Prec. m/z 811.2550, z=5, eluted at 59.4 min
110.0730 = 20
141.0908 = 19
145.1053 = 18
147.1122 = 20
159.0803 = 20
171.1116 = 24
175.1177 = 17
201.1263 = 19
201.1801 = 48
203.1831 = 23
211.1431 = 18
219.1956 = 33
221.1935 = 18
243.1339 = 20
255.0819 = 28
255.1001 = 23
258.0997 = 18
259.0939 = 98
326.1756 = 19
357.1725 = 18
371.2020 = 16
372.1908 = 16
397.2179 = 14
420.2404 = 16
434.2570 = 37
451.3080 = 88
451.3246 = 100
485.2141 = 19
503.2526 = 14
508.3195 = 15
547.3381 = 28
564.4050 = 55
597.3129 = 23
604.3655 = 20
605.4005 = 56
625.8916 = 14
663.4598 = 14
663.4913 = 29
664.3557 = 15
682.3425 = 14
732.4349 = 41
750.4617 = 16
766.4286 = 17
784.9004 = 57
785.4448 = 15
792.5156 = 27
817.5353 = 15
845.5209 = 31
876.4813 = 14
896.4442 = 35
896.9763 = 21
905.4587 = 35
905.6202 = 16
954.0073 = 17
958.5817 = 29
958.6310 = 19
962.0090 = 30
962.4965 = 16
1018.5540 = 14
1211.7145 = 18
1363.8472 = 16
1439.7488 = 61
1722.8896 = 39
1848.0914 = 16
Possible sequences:
1. [iTRAQ8plex]-EIGQLIHDGGDEPGSLLEAGLAADVLGNTLEVIK[iTRAQ8plex] (90%)
Calculated mass: 4051.1939 Da
Precursor mass error: +11.0 ppm
Cleavages seen: 14 of 33
Neutral mass: 4051.239 Da
Order not fixed by the main ion series: Q4-I6, H7-D11, P13-G14, E18-L30
Peak assignments:
Imm-H: 110.07
b1: 434.26
y1: 451.32
b2: 547.34
y2: 564.41
b3: 604.37
y3: 663.46
b12²⁺: 784.90
y4: 792.52
b15-H2O²⁺: 896.44
b15²⁺: 905.46
b6: 958.58
b16²⁺: 962.01
b17²⁺: 1018.55
b11: 1439.75
b14: 1722.89

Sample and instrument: Species of origin: Arachis hypogaea. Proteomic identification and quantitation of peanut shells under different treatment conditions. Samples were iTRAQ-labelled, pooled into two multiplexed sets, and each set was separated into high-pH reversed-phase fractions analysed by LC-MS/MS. Recorded for this sample: run type: fraction series; material: shell; extract: high-pH reversed-phase peptide fraction; itraq channels: mixed treatment conditions. Proteolysis was carried out with trypsin. Recorded on TripleTOF 5600.